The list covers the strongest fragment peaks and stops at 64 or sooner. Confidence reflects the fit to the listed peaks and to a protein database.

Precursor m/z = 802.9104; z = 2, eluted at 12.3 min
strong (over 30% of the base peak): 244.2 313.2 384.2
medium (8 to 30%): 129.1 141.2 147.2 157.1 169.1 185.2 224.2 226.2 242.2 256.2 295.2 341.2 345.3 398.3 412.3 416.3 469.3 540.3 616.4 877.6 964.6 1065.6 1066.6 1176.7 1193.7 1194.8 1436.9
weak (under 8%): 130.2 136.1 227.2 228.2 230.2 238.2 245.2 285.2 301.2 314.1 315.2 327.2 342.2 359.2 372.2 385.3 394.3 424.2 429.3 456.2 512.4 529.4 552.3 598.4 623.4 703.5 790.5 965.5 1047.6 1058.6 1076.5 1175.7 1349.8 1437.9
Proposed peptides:
1. APSGVQTSSSSSLATPK (99%)
Modified residues: none
Molecular formula: C66H113N19O27
Calculated monoisotopic mass: 1603.8053 Da
Error: +0.6 ppm
Intensity explained: 77%
Taxon: Apis mellifera
Residues whose order the peaks leave open: A1-P2
Fragment matches: y1 147.2 | y2 244.2 | y3 345.3 | y4 416.3 | y5 529.4 | y6 616.4 | y7 703.5 | y8 790.5 | y9 877.6 | y10 964.6 | y11 1065.6 | y12 1193.7 | y14 1349.8 | y15 1436.9 | b2 169.1 | b3 256.2 | b4 313.2 | b5 412.3 | b6 540.3 | b12 1076.5 | y1-H2O 129.1 | y2-H2O 226.2 | y3-H2O 327.2 | y4-H2O 398.3 | y6-H2O 598.4 | y11-H2O 1047.6 | y12-H2O 1175.7 | y12-NH3 1176.7 | b3-H2O 238.2 | b4-H2O 295.2 | b5-H2O 394.3 | b7-H2O 623.4 | b12-H2O 1058.6 | a2 141.2 | a3 228.2 | a4 285.2 | a5 384.2 | y10 M+1 965.5 | y11 M+1 1066.6 | y12 M+1 1194.8 | y15 M+1 1437.9

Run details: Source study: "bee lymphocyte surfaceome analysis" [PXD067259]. Sample source (organism): Apis mellifera. The sample: material: hemocytes; extract: cell-surface tryptic shaving peptides. Proteins were cut into peptides with trypsin. The peptide ions were fragmented by HCD; the mass spectrometer was Orbitrap Exploris 240. MS2 resolution: low (0.5 m/z tolerance).